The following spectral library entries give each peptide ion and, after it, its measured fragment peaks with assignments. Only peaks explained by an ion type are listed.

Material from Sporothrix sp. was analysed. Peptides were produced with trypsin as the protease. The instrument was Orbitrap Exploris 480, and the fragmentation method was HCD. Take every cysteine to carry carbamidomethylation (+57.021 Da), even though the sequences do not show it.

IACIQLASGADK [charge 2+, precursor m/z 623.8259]
> 129.102 -> 66 [y1-18]
> 130.086 -> 27 [y1-17]
> 133.043 -> 34 [C(cam) immonium]
> 147.113 -> 39 [y1]
> 157.133 -> 33 [a2]
> 185.128 -> 26 [b2]
> 244.130 -> 22 [y2-18]
> 262.141 -> 29 [y2]
> 345.158 -> 26 [b3]
> 372.187 -> 25 [y4-18]
> 390.198 -> 50 [y4]
> 548.268 -> 20 [y6]
> 661.353 -> 100 [y7]
> 772.385 -> 54 [y8-17]
> 789.411 -> 25 [y8]
P(correct): 99%

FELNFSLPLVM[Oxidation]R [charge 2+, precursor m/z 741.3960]
> 120.081 -> 90 [F immonium]
> 175.119 -> 15 [y1]
> 200.139 -> 6 [int LN-28]
> 211.144 -> 6 [int LP]
> 228.134 -> 26 [int LN]
> 234.123 -> 8 [int NF-28]
> 249.123 -> 67 [a2]
> 262.119 -> 10 [int NF]
> 277.118 -> 100 [b2]
> 322.155 -> 7 [y2]
> 339.164 -> 7 [int ELN-18]
> 357.177 -> 5 [int ELN]
> 375.203 -> 5 [int LNF]
> 390.203 -> 11 [b3]
> 504.245 -> 7 [b4]
> 567.362 -> 66 [y5-64]
> 631.360 -> 68 [y5]
> 651.315 -> 6 [b5]
> 680.446 -> 21 [y6-64]
> 744.445 -> 16 [y6]
> 767.478 -> 61 [y7-64]
> 831.476 -> 42 [y7]
> 914.547 -> 35 [y8-64]
> 978.544 -> 21 [y8]
> 1028.589 -> 42 [y9-64]
> 1092.588 -> 18 [y9]
> 1141.673 -> 20 [y10-64]
> 1205.673 -> 8 [y10]
P(correct): 99%

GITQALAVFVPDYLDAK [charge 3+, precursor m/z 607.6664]
> 120.081 -> 100 [F immonium]
> 129.102 -> 23 [y1-18]
> 130.087 -> 8 [y1-17]
> 136.076 -> 24 [Y immonium]
> 143.118 -> 31 [a2]
> 147.113 -> 17 [y1]
> 171.113 -> 13 [b2]
> 201.124 -> 8 [y2-17]
> 213.086 -> 16 [int PD]
> 218.150 -> 21 [y2]
> 230.113 -> 13 [int TQ]
> 244.165 -> 10 [a3]
> 254.150 -> 7 [b3-18]
> 301.152 -> 7 [int TQA]
> 333.176 -> 13 [y3]
> 411.205 -> 14 [y7^2]
> 604.260 -> 11 [int PDYLD]
> 655.378 -> 8 [b7]
> 724.352 -> 10 [y6]
> 754.445 -> 11 [b8]
> 821.405 -> 61 [y7]
P(correct): 99%